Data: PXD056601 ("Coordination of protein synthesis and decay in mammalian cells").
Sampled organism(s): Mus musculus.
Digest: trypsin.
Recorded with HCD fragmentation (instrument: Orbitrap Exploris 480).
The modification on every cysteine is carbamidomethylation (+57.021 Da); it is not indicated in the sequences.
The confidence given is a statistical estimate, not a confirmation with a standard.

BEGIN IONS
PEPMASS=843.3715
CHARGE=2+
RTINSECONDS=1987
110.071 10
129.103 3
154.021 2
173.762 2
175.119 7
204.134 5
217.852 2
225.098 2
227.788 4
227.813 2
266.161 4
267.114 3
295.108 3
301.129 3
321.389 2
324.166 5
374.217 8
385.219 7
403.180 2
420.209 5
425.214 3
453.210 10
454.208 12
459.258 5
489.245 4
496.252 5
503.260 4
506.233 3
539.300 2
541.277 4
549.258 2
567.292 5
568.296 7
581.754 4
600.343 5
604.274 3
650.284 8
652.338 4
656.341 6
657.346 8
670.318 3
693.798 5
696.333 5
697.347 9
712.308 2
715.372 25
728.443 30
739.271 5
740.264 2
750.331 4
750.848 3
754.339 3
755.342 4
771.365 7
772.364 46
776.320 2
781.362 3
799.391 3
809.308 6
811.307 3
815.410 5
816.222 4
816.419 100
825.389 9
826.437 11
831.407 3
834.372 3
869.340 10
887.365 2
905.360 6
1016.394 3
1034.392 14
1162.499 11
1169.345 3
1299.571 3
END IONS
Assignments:
110.07: immonium H
175.12: y1
374.22: y3
489.25: y4
506.23: b5-H2O
581.75: y10++
604.27: y5
650.28: y11++
652.34: b6
693.80: y12++
750.33: y13++
776.32: y7
834.37: prec-H2O++
887.37: y8-H2O
905.36: y8
1016.39: y9-H2O
1034.39: y9
1162.50: y10
1299.57: y11
Peptide: ADLSHKEEGDDDQAR, 0.99
Modifications: none; Theoretical neutral mass: 1684.7289 Da; Error: -0.3 ppm; Matched intensity: 19%; From protein: WD repeat and HMG-box DNA-binding protein 1 (Wdhd1, P59328); Protein positions: 385-399; Species: Mus musculus; Residues the ladder does not order: A1-D2, G9-D10, Q13-A14